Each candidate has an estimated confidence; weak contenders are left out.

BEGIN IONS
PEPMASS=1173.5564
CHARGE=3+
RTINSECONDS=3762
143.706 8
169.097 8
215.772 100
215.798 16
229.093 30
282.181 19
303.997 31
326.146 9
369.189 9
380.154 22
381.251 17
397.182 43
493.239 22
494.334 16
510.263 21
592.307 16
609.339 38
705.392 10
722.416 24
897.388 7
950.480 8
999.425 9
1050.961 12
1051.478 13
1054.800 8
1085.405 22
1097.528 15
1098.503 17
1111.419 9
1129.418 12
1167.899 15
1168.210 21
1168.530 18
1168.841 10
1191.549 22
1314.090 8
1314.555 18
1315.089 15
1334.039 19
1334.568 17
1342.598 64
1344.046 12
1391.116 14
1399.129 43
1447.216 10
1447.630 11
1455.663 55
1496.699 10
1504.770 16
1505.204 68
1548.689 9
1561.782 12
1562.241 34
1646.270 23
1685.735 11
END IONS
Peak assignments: 1191.549 y11; 1548.689 y14 +QND; 1685.735 y15 +H; 1050.961 y18^2+ +HYD; 1314.090 y23^2+; 1342.598 y24^2+ +G; 1399.129 y25^2+ +I; 1455.663 y26^2+ +I; 1505.204 y27^2+ +V; 1097.528 y30^3+ +PAI; 229.093 b2 +NN; 326.146 b3 +P; 397.182 b4 +A; 510.263 b5 +I; 609.339 b6 +V; 722.416 b7 +I; 1098.503 y19-18^2+; 1496.699 y27-17^2+; 380.154 b4-17; 493.239 b5-17; 592.307 b6-17; 705.392 b7-17; 369.189 a4; 1167.899 precursor-17^3+; 169.097 internal PA; 282.181 internal PAI; 381.251 internal PAIV; 494.334 internal PAIVI
Peptide call: NNPAIVIIGNNGQIHYDHQNDGANQALSSC[Carbamidomethyl]QR
Estimated confidence: strong, 90%
Close rivals: n/a
Mass error: -0.9 ppm | Matched intensity: 57% | Protein match: Lectin, mannose binding 1 (LMAN1, F1ME46)

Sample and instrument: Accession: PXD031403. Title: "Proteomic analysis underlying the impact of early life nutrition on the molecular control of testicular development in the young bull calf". Organism of origin: Bos taurus. The sample: material: testes parenchyma. The sample was digested using trypsin. These are HCD spectra acquired on Q Exactive.